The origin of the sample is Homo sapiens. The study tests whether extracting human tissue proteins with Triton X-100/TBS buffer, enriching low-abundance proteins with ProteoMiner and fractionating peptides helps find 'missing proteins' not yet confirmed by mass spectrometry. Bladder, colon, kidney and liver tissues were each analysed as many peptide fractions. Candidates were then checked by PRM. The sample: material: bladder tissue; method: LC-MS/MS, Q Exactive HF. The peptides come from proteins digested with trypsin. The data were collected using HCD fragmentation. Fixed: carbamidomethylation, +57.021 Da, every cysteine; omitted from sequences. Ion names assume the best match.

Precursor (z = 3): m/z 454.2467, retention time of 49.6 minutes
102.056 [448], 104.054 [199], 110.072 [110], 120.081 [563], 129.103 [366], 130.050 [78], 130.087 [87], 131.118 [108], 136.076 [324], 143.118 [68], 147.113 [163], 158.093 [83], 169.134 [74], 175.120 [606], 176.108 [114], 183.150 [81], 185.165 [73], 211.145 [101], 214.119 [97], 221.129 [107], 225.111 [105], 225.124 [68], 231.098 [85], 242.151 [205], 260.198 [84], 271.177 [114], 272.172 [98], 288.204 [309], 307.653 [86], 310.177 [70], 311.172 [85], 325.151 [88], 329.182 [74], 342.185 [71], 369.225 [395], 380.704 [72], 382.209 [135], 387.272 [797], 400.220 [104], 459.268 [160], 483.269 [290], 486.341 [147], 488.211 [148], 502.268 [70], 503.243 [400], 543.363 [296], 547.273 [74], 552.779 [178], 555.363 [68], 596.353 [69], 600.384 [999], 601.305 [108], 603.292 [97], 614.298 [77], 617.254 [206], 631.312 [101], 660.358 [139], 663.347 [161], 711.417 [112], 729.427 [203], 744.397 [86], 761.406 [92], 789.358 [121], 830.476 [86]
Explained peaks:
  102.056 imm. E
  104.054 imm. M
  158.093 y1-NH3
  175.120 y1
  214.119 internal-GGV
  225.124 b2-NH3
  231.098 internal-TE
  242.151 b2
  271.177 y2-NH3
  288.204 y2
  311.172 b3-H2O
  329.182 b3
  382.209 b4-H2O
  387.272 y3
  400.220 b4
  486.341 y4
  543.363 y5
  600.384 y6
  614.298 b6-H2O
  711.417 y7-H2O
  729.427 y7
  830.476 y8
Sequence: LQSAMTEGGVVLR (confidence 99%)
Formula: C57H101N17O19S
Bond coverage: 11 of 12
Organism: Homo sapiens
Residues the ladder does not order: L1-Q2